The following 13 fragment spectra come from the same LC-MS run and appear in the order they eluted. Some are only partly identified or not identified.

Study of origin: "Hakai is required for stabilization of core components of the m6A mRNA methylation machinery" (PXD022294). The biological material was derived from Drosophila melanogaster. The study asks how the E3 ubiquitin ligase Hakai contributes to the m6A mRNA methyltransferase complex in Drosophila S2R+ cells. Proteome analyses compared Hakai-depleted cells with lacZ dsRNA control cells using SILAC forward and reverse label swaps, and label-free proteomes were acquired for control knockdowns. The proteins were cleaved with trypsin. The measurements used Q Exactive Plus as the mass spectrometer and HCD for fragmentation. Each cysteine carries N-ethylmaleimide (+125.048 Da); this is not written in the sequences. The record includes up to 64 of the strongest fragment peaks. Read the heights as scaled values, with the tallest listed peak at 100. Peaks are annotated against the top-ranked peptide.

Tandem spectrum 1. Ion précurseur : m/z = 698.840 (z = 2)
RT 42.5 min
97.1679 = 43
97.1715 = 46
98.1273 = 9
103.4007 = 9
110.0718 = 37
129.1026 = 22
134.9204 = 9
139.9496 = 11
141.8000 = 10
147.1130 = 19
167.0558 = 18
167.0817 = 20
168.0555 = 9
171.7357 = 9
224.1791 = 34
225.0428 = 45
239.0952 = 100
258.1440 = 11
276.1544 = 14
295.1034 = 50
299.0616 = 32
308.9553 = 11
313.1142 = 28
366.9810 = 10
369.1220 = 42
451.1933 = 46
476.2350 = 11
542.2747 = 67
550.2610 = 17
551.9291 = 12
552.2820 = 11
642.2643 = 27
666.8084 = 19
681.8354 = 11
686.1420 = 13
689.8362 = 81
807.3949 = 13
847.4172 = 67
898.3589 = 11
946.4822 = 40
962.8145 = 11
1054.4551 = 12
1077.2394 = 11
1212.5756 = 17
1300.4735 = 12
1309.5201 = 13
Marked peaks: 147.1130 y1+ | 276.1544 y2+ | 476.2350 y4+ | 847.4172 y8+ | 946.4822 y9+ | 542.2747 y10++ | 1212.5756 y11+ | 451.1933 b4+ | 550.2610 b5+ | 807.3949 b8+ | 129.1026 y1-H2O+ | 258.1440 y2-H2O+ | 167.0817 b2-H2O+ | 689.8362 prec-H2O++ | 110.0718 immonium H
Proposed peptide: [+42.0106]-AAEHVSAVNAEEK [65%]

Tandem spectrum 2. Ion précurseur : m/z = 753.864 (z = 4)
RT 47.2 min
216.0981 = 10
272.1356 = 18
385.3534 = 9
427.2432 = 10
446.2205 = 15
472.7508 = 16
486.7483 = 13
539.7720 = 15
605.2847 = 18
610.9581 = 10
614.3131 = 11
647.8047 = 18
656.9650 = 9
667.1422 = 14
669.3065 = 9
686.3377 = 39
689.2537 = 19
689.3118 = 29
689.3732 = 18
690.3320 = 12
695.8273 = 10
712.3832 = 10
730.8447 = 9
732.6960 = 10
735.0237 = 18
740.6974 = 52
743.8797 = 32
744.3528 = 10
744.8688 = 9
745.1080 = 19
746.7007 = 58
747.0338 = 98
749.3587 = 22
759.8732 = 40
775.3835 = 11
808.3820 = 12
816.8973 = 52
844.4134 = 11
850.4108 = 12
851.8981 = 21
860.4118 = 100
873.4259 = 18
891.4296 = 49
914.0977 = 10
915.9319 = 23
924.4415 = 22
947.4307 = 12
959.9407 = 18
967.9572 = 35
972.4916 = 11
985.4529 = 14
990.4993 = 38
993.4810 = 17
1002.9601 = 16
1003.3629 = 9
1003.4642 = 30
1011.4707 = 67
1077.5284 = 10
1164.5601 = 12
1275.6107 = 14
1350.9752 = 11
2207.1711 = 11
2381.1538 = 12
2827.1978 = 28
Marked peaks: 712.3832 y7+ | 614.3131 y12++ | 686.3377 y14++ | 759.8732 y15++ | 816.8973 y16++ | 860.4118 y17++ | 924.4415 y18++ | 967.9572 y19++ | 1011.4707 y20++ | 891.4296 b10+ | 446.2205 b10++ | 990.4993 b11+ | 1077.5284 b12+ | 1164.5601 b13+ | 690.3320 b15++ | 808.3820 y16-NH3++ | 851.8981 y17-NH3++ | 915.9319 y18-NH3++ | 1002.9601 y20-NH3++ | 272.1356 b6-H2O++ | 873.4259 b10-H2O+ | 972.4916 b11-H2O+ | 486.7483 b11-H2O++ | 749.3587 prec-NH3++++ | 216.0981 int. SQ | 1003.4642 y20-NH3++ isotope
Proposed peptide: GATPHPATASVSSQSNFGSSADKNGGSAHRK via the M+1 peak [90%]

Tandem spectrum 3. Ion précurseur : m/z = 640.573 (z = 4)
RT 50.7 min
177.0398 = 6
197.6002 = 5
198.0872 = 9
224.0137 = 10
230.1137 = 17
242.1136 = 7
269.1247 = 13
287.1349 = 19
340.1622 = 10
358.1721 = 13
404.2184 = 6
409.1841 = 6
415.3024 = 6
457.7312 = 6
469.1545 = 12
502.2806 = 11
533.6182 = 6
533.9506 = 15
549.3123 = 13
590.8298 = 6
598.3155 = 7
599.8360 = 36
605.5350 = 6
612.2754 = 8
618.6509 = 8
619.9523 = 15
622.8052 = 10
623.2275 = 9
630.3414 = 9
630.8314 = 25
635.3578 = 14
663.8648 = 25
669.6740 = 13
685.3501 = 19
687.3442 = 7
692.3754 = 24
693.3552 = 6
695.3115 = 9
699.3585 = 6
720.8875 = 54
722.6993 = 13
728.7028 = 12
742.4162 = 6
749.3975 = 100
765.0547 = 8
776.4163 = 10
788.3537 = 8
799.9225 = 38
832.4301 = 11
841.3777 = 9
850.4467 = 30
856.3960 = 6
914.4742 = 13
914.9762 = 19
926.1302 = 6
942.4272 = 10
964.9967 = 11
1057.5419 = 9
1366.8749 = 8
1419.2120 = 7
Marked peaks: 549.3123 y11++ | 599.8360 y12++ | 635.3578 y13++ | 663.8648 y14++ | 692.3754 y15++ | 720.8875 y16++ | 749.3975 y17++ | 799.9225 y18++ | 533.6182 y18+++ | 850.4467 y19++ | 914.4742 y21++ | 964.9967 y22++ | 1057.5419 y25++ | 230.1137 b3+ | 287.1349 b4+ | 358.1721 b5+ | 788.3537 b11+ | 590.8298 y12-H2O++ | 269.1247 b4-H2O+ | 340.1622 b5-H2O+ | 612.2754 b9-H2O+ | 841.3777 b12-H2O+ | 942.4272 b13-H2O+ | 533.9506 y18+++ isotope | 914.9762 y21++ isotope
Proposed peptide: SAAGASAGGTGATTGGGGATGGGGPVRVDRK via the M+1 peak [99%]

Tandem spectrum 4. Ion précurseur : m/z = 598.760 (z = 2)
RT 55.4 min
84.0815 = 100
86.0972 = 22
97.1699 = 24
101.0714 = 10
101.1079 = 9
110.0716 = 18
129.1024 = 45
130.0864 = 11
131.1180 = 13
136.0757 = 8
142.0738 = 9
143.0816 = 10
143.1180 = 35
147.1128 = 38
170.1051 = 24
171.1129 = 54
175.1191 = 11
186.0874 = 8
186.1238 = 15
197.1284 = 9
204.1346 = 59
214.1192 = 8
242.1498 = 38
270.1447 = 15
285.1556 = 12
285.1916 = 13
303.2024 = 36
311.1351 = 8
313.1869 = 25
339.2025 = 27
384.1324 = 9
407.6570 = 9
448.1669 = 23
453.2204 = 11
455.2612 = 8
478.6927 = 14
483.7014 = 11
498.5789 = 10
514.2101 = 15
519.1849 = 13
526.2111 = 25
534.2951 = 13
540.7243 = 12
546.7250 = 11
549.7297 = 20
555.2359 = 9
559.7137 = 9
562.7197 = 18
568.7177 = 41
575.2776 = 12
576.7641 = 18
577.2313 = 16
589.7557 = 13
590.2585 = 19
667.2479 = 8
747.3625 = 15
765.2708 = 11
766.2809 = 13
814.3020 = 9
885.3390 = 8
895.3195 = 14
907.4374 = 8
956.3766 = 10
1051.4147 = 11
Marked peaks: 147.1128 y1+ | 204.1346 y2+ | 303.2024 y3+ | 171.1129 b2+ | 242.1498 b3+ | 313.1869 b4+ | 455.2612 b6+ | 765.2708 b9+ | 129.1024 y1-H2O+ | 130.0864 y1-NH3+ | 186.1238 y2-H2O+ | 285.1916 y3-H2O+ | 143.1180 a2+ | 589.7557 prec-H2O++ | 214.1192 int. AAA | 285.1556 int. AAAA | 84.0815 immonium K-NH3 | 101.1079 immonium K
Proposed peptide: VAAAAAADAEVGK with an iron(III) ion in place of three protons (+52.911 Da); the site is not settled [90%]

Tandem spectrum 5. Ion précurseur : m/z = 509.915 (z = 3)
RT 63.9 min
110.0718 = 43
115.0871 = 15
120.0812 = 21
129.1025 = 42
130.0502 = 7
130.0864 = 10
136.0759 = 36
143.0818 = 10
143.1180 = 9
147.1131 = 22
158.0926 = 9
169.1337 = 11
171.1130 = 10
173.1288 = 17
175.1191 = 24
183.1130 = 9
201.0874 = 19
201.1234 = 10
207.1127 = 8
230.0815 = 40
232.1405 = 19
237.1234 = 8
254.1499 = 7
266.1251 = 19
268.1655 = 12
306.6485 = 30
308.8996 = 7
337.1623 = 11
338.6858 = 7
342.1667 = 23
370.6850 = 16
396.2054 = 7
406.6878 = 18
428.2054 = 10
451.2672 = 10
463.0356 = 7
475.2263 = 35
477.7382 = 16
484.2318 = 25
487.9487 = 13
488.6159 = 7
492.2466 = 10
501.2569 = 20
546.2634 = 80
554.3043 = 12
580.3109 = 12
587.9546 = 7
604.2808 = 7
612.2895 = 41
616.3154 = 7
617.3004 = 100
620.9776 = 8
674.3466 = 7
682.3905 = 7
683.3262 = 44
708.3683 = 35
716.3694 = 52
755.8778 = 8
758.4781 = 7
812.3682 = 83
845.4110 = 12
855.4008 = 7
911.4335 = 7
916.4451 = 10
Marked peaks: 175.1191 y1+ | 232.1405 y2+ | 475.2263 y4+ | 546.2634 y5+ | 617.3004 y6+ | 716.3694 y7+ | 845.4110 y8+ | 916.4451 y9+ | 266.1251 b2+ | 337.1623 b3+ | 484.2318 b4+ | 612.2895 b5+ | 306.6485 b5++ | 683.3262 b6+ | 342.1667 b6++ | 812.3682 b7+ | 406.6878 b7++ | 911.4335 b8+ | 158.0926 y1-NH3+ | 115.0871 int. AA-CO | 143.0818 int. AA | 143.1180 int. VA-CO | 171.1130 int. VA | 201.0874 int. AE | 110.0718 immonium H | 120.0812 immonium F
Proposed peptide: HQAFQAEVAANQ[+0.9840]GR [75%]; HQAFQAEVAAN[+0.9840]QGR [20%]
The doubt is over which residue is modified.

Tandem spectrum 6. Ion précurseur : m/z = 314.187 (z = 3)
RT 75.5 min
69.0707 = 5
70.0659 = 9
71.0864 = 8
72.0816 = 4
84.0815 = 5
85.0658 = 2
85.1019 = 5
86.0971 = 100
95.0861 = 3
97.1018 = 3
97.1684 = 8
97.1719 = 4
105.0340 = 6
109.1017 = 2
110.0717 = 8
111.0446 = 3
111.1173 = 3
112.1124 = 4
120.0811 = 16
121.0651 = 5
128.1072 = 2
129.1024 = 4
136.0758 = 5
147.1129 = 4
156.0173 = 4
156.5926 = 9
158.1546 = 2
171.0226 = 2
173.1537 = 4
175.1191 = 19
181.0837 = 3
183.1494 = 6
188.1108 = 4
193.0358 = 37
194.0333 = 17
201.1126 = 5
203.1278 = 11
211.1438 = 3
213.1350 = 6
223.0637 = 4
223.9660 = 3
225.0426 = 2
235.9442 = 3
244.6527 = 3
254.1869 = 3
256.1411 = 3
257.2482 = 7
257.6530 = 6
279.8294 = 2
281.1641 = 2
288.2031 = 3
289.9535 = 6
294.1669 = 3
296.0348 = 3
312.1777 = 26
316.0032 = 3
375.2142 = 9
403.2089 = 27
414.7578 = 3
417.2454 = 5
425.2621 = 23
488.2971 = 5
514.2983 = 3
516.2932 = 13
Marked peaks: 175.1191 y1+ | 312.1777 y2+ | 156.5926 y2++ | 425.2621 y3+ | 213.1350 y3++ | 256.1411 b2+ | 403.2089 b3+ | 516.2932 b4+ | 294.1669 y2-H2O+ | 375.2142 a3+ | 488.2971 a4+ | 86.0971 immonium L/I | 110.0717 immonium H | 120.0811 immonium F
Proposed peptide: [+42.0106]-RGFILHR [80%]

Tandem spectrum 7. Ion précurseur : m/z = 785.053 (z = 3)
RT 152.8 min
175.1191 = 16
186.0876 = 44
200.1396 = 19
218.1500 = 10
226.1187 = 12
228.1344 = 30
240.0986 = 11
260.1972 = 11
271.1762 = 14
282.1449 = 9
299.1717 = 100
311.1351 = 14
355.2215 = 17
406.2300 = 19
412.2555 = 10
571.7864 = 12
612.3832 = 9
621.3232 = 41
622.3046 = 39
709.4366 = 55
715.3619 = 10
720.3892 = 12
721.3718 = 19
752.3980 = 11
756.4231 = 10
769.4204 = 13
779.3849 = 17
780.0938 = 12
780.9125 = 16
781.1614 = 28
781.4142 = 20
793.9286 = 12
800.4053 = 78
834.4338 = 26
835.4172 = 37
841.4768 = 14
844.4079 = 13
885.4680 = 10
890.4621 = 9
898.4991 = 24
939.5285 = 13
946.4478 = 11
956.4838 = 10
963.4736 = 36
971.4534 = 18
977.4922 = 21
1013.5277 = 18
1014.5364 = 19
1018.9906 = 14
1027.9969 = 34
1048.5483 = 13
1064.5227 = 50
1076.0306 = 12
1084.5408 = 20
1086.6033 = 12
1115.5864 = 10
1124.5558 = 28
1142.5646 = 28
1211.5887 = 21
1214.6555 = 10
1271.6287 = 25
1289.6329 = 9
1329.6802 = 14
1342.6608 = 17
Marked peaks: 218.1500 y2+ | 406.2300 y4+ | 622.3046 y6+ | 721.3718 y7+ | 835.4172 y8+ | 963.4736 y9+ | 1064.5227 y10+ | 1211.5887 y11+ | 971.4534 y17++ | 1027.9969 y18++ | 1084.5408 y19++ | 186.0876 b2+ | 299.1717 b3+ | 412.2555 b4+ | 756.4231 b7+ | 885.4680 b8+ | 1013.5277 b9+ | 1142.5646 b10+ | 571.7864 b10++ | 1289.6329 b11+ | 200.1396 y2-H2O+ | 946.4478 y9-NH3+ | 1018.9906 y18-H2O++ | 1076.0306 y19-NH3++ | 282.1449 b3-NH3+ | 1124.5558 b10-H2O+ | 1271.6287 b11-H2O+ | 271.1762 a3+ | 779.3849 prec-NH3+++ | 1014.5364 b9+ isotope
Proposed peptide: NALLDKTEQEFTQNVSQ[+0.9840]STAK [55%]; NALLDKTEQEFTQN[+0.9840]VSQSTAK [30%]; NALLDKTEQEFTQ[+0.9840]NVSQSTAK [10%]
The doubt is over which residue is modified.

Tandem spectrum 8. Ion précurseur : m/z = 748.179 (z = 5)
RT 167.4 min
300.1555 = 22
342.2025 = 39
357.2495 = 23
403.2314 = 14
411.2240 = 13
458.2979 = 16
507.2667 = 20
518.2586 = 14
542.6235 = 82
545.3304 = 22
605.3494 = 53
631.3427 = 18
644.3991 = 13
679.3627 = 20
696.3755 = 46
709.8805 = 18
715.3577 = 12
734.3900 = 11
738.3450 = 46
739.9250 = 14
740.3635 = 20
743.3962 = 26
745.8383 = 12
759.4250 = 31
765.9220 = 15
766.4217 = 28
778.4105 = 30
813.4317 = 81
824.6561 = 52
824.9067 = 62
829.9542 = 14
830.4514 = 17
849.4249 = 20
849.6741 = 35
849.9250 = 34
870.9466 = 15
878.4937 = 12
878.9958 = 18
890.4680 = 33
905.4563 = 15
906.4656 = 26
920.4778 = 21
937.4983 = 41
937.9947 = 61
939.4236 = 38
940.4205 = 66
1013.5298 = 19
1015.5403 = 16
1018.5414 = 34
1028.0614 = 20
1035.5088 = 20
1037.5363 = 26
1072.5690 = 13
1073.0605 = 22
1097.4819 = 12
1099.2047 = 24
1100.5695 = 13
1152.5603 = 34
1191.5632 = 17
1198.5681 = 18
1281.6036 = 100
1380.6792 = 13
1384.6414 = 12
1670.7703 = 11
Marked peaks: 696.3755 y11++ | 813.4317 y13++ | 542.6235 y13+++ | 870.9466 y14++ | 920.4778 y15++ | 1018.5414 y17++ | 679.3627 y17+++ | 1099.2047 y28+++ | 342.2025 b3+ | 411.2240 int. PVVD
Proposed peptide: VEIVSDEEDATHIVYPVVDPHPDEYARPIFKR via the M+1 peak [60%]

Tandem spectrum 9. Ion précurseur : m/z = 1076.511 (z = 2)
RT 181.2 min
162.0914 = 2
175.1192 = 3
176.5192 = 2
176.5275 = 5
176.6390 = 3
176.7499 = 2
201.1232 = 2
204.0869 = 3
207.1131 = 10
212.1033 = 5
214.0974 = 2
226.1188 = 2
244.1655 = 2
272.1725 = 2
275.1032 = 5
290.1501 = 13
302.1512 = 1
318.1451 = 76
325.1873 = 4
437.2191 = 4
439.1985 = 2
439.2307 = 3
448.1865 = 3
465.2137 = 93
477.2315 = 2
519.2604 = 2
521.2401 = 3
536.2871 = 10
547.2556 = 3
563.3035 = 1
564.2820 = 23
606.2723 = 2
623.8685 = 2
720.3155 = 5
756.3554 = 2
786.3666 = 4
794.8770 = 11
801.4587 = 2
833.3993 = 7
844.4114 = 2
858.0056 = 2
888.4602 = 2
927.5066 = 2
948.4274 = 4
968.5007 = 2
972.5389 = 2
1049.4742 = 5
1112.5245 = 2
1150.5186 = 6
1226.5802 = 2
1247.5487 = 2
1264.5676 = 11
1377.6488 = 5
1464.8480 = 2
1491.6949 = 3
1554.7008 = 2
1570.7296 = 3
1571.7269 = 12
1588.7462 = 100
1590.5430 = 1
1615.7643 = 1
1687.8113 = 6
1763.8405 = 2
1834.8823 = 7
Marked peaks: 477.2315 y4+ | 606.2723 y5+ | 720.3155 y6+ | 833.3993 y7+ | 948.4274 y8+ | 1049.4742 y9+ | 1150.5186 y10+ | 1264.5676 y11+ | 1377.6488 y12+ | 1491.6949 y13+ | 1588.7462 y14+ | 794.8770 y14++ | 1687.8113 y15+ | 844.4114 y15++ | 1834.8823 y16+ | 318.1451 b2+ | 465.2137 b3+ | 564.2820 b4+ | 888.4602 b7+ | 1247.5487 y11-NH3+ | 1570.7296 y14-H2O+ | 1571.7269 y14-NH3+ | 786.3666 y14-NH3++ | 448.1865 b3-NH3+ | 547.2556 b4-NH3+ | 162.0914 a1+ | 290.1501 a2+ | 437.2191 a3+ | 536.2871 a4+ | 212.1033 int. PN | 325.1873 int. PNI | 439.2307 int. PNIN
Proposed peptide: [+26.0157]-YQFVPNINTTDLNENSEK [85%]

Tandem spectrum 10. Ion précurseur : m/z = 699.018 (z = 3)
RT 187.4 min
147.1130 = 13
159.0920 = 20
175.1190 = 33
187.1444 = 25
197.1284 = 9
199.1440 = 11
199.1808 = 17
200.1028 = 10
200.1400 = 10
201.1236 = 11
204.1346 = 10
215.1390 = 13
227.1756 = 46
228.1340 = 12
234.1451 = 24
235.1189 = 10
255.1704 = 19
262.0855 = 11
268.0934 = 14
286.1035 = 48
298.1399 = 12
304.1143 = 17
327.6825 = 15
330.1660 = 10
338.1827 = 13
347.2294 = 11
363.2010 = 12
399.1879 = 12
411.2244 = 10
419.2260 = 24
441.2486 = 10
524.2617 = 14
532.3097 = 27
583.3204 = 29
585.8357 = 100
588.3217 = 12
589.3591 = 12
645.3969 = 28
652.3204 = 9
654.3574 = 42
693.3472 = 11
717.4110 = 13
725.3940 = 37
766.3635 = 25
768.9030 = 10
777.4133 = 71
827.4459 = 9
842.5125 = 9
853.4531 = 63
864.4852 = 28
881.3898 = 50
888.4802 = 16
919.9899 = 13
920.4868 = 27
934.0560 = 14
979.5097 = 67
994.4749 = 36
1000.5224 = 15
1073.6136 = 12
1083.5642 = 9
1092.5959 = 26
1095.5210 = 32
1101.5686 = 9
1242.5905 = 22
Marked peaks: 175.1190 y1+ | 338.1827 y2+ | 524.2617 y3+ | 652.3204 y4+ | 766.3635 y5+ | 881.3898 y6+ | 994.4749 y7+ | 1095.5210 y8+ | 1242.5905 y9+ | 583.3204 b5+ | 654.3574 b6+ | 327.6825 b6++ | 725.3940 b7+ | 363.2010 b7++ | 853.4531 b8+ | 1000.5224 b9+ | 1101.5686 b10+ | 1083.5642 b10-H2O+ | 693.3472 prec-NH3+++ | 330.1660 int. TLD | 159.0920 immonium W
Proposed peptide: [+42.0106]-RGDLVAAQFTLDNQWYR [45%]

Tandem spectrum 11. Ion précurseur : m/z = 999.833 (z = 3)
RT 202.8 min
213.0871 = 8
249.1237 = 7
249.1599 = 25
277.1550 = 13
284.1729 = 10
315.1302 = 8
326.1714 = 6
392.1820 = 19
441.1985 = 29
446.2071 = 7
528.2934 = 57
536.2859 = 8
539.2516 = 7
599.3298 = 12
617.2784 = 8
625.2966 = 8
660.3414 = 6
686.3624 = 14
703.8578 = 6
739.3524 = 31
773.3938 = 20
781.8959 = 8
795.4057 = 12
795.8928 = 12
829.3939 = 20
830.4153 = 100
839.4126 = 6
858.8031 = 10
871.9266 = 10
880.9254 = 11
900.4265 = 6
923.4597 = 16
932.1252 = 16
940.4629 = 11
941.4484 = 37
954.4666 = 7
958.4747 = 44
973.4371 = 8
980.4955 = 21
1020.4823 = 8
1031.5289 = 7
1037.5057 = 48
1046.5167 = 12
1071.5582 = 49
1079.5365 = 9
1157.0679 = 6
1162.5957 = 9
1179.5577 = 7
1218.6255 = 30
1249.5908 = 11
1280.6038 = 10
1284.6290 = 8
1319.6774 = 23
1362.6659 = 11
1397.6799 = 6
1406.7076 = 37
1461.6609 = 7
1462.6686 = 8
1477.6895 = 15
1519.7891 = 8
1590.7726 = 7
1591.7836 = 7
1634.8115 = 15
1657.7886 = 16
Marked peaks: 284.1729 y2+ | 528.2934 y4+ | 599.3298 y5+ | 686.3624 y6+ | 773.3938 y7+ | 830.4153 y8+ | 958.4747 y9+ | 1071.5582 y10+ | 536.2859 y10++ | 1218.6255 y11+ | 1319.6774 y12+ | 660.3414 y12++ | 1406.7076 y13+ | 703.8578 y13++ | 1519.7891 y14+ | 1634.8115 y15+ | 980.4955 y18++ | 277.1550 b2+ | 392.1820 b3+ | 539.2516 b4+ | 795.4057 b6+ | 923.4597 b7+ | 1037.5057 b8+ | 1249.5908 b10+ | 625.2966 b10++ | 1362.6659 b11+ | 1477.6895 b12+ | 739.3524 b12++ | 1590.7726 b13+ | 795.8928 b13++ | 839.4126 b14++ | 940.4629 y9-H2O+ | 941.4484 y9-NH3+ | 1157.0679 y21-NH3++ | 1020.4823 b8-NH3+ | 880.9254 b15-H2O++ | 954.4666 b16-H2O++ | 249.1599 a2+ | 213.0871 int. PD | 249.1237 int. TF | 326.1714 int. PDI | 441.1985 int. PDID | 1591.7836 b13+ isotope
Proposed peptide: LYDFKQQNPDIDLSTFLQGSSAPFHK via the M+1 peak [99%]

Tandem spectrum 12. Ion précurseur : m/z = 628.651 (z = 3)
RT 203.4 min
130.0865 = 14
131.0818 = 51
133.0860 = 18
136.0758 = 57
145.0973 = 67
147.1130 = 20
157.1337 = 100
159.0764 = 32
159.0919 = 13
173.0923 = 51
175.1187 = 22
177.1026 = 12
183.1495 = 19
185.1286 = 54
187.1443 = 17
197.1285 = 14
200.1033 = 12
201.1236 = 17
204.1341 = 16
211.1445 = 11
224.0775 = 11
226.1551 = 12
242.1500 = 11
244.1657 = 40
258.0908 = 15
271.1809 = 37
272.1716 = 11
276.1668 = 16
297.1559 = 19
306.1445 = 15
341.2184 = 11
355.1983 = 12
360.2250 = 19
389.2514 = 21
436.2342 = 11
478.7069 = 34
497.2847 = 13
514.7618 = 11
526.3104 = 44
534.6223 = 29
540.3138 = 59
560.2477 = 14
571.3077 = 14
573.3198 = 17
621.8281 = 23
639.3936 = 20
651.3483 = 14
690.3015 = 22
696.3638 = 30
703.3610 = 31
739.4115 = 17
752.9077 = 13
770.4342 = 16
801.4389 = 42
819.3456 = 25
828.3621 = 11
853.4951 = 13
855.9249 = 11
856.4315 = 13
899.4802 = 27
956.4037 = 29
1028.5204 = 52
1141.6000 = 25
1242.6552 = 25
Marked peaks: 175.1187 y1+ | 276.1668 y2+ | 389.2514 y3+ | 526.3104 y4+ | 639.3936 y5+ | 770.4342 y6+ | 899.4802 y7+ | 1028.5204 y8+ | 514.7618 y8++ | 1141.6000 y9+ | 571.3077 y9++ | 1242.6552 y10+ | 621.8281 y10++ | 703.3610 y11++ | 855.9249 y14++ | 173.0923 b2+ | 145.0973 a2+ | 306.1445 int. TGF | 136.0758 immonium Y | 856.4315 y14++ isotope
Proposed peptide: TATGFYTIEEMIHITR via the M+1 peak [99%]

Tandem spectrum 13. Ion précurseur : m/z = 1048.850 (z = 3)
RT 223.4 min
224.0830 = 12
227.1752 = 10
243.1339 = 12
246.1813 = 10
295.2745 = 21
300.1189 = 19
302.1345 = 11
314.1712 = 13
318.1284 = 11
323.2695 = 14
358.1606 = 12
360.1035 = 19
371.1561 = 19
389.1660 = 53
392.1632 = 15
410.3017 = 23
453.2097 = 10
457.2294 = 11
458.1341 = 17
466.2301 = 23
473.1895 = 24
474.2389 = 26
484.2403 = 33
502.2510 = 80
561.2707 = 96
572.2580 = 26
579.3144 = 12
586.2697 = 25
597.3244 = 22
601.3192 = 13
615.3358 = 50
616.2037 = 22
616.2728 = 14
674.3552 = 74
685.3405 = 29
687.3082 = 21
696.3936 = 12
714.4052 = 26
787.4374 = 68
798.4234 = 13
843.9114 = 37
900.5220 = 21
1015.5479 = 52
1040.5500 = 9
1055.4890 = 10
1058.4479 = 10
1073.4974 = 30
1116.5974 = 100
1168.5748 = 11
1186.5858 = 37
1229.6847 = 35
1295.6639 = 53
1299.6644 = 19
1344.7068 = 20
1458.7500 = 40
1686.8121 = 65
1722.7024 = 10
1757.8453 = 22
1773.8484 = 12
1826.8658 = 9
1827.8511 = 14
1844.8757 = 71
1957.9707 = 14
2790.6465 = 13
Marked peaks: 246.1813 y2+ | 474.2389 y3+ | 561.2707 y4+ | 674.3552 y5+ | 787.4374 y6+ | 900.5220 y7+ | 1015.5479 y8+ | 1116.5974 y9+ | 1229.6847 y10+ | 1344.7068 y11+ | 1458.7500 y12+ | 1686.8121 y13+ | 843.9114 y13++ | 1757.8453 y14+ | 1844.8757 y15+ | 1957.9707 y16+ | 318.1284 b3+ | 389.1660 b4+ | 502.2510 b5+ | 615.3358 b6+ | 714.4052 b7+ | 1073.4974 b10+ | 1186.5858 b11+ | 1299.6644 b12+ | 1826.8658 y15-H2O+ | 1827.8511 y15-NH3+ | 300.1189 b3-H2O+ | 371.1561 b4-H2O+ | 484.2403 b5-H2O+ | 597.3244 b6-H2O+ | 696.3936 b7-H2O+ | 1055.4890 b10-H2O+ | 1168.5748 b11-H2O+ | 227.1752 int. LI | 243.1339 int. EL | 302.1345 int. TEA | 314.1712 int. EAL | 358.1606 int. DEL | 360.1035 int. DDE | 458.1341 int. CND | 473.1895 int. DDEL
Proposed peptide: STEALIVDDELISACNDLTDIIISCVK via the M+1 peak [99%]